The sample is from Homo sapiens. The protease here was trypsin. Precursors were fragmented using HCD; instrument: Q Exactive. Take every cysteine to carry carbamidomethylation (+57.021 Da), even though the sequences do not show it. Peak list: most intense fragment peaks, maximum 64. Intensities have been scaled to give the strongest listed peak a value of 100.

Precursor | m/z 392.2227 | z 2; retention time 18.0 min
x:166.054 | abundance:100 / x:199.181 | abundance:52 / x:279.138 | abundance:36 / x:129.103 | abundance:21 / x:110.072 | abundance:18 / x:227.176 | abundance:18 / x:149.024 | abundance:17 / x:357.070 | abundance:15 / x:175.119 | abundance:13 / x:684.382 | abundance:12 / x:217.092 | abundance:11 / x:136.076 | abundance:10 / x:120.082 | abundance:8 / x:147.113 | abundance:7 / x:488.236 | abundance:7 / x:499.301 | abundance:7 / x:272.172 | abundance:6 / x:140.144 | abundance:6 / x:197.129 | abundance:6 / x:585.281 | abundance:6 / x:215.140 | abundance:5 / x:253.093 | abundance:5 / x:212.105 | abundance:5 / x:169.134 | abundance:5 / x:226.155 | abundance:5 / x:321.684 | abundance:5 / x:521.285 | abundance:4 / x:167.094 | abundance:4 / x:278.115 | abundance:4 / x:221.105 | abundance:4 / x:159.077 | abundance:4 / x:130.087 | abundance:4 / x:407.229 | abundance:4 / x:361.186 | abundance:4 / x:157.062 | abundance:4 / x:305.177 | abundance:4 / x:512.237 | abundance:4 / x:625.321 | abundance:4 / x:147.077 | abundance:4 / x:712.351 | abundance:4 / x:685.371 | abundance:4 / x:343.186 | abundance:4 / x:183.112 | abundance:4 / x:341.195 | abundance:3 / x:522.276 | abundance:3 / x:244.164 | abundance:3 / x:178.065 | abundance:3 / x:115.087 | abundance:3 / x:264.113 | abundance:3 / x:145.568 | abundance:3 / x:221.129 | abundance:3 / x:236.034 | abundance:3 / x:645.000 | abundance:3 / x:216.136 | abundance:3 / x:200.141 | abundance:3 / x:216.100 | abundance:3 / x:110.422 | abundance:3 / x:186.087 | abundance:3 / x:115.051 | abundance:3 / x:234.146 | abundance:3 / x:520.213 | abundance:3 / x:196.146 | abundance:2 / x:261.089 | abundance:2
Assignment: no peptide assigned
Neutral mass: 782.431 Da